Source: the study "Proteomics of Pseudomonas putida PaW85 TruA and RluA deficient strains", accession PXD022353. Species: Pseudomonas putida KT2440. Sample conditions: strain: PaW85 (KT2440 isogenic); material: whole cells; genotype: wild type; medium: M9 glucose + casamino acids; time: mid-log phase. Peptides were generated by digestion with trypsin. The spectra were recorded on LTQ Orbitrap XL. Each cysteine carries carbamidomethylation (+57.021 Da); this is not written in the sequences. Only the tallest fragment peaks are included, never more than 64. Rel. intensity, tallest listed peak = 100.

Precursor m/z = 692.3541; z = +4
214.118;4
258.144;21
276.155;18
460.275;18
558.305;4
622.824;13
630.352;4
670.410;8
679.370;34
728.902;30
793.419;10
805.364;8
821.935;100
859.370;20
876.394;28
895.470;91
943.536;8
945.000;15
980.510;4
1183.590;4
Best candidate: NTQGWGYAVFGEVIEGREVVDAIEK [90%]
Chemical formula: C124H188N32O40
Monoisotopic mass: 2765.3661 Da
Intensity explained: 82%
Cleavages seen: 12 of 24
Protein: Peptidyl-prolyl cis-trans isomerase (C2H86_10065, A0A6I6XLH5)
Taxon: Pseudomonas putida
Neutral mass: 2765.387 Da
Stretches of unproven order: N1-G4, W5-Y7, G16-D21, A22-I23, E24-K25
Marked peaks:
258.144 y2-H2O
276.155 y2
460.275 y4
558.305 y10²⁺
622.824 y11²⁺
679.370 y12²⁺
728.902 y13²⁺
793.419 y14²⁺
821.935 y15²⁺
895.470 y16²⁺
945.000 y17²⁺
980.510 y18²⁺
1183.590 y21²⁺